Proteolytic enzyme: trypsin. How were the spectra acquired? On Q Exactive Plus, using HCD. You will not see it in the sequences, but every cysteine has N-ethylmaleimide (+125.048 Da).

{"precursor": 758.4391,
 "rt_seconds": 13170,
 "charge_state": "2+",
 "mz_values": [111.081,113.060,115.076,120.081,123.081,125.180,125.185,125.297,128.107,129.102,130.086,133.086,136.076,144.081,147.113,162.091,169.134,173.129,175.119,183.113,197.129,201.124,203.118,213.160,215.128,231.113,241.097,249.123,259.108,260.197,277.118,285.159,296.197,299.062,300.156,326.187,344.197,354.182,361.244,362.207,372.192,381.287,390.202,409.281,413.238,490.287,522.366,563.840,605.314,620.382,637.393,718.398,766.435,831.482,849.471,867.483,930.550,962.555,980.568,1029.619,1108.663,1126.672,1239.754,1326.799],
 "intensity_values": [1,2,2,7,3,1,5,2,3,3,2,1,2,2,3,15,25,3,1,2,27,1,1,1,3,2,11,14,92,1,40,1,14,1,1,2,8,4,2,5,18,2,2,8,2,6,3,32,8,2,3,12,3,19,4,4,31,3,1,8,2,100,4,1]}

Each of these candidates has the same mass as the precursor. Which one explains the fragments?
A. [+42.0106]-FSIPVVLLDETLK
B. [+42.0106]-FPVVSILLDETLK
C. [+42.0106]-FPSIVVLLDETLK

Candidate A.

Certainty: 85%
Marked peaks: 120.081 imm F, 129.102 y1-H2O, 130.086 y1-NH3, 147.113 y1, 162.091 a1, 169.134 internal PV-CO, 173.129 internal SI-CO, 183.113 internal SI-H2O, 197.129 internal PV, 201.124 internal SI, 213.160 internal VL, 249.123 a2, 259.108 b2-H2O, 260.197 y2, 277.118 b2, 296.197 internal PVV, 361.244 y3, 362.207 a3, 372.192 b3-H2O, 390.202 b3, 409.281 internal IPVV, 490.287 y4, 522.366 internal PVVLL, 563.840 y10(2+), 605.314 y5, 620.382 y11(2+), 637.393 internal PVVLLD, 718.398 y6, 831.482 y7, 930.550 y8, 1029.619 y9, 1108.663 y10-H2O, 1126.672 y10, 1239.754 y11, 1326.799 y12